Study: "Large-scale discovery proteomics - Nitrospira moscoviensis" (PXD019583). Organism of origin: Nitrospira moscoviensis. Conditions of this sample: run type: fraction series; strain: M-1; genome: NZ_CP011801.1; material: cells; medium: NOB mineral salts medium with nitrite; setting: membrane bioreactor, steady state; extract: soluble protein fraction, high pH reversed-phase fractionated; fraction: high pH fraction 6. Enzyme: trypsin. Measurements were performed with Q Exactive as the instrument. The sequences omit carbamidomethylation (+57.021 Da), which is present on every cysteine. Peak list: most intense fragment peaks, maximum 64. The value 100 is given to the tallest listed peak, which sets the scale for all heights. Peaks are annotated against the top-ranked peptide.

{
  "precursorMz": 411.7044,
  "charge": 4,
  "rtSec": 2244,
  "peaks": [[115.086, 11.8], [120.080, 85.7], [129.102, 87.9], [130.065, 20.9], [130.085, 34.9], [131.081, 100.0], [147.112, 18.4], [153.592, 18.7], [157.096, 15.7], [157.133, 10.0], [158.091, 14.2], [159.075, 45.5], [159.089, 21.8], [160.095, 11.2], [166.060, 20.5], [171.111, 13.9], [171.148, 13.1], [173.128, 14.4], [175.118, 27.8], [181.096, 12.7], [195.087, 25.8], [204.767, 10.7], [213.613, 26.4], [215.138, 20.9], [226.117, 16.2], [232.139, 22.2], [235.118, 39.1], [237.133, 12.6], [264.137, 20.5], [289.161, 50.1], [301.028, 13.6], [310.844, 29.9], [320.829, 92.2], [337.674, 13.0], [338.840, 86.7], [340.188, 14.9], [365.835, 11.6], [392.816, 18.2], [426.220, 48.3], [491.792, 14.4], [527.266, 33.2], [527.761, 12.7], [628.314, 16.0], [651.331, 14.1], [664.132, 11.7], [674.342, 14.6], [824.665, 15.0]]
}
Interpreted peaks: {"175.118": "y(1)", "232.139": "y(2)", "289.161": "y(3)", "426.220": "y(4)", "213.613": "y(4)(2+)", "527.266": "y(5)", "264.137": "y(5)(2+)", "337.674": "y(6)(2+)", "651.331": "y(11)(2+)", "159.075": "b(2)", "158.091": "y(1)-NH3", "131.081": "a(2)", "195.087": "internal HG", "120.080": "immonium F", "159.089": "immonium W"}
Best hit: SASPGRWEVFTHGGR
Match confidence: near certain, 99%
Also possible: none
Mods: none
Share of listed intensity explained: 42%
Bond coverage: 8 of 14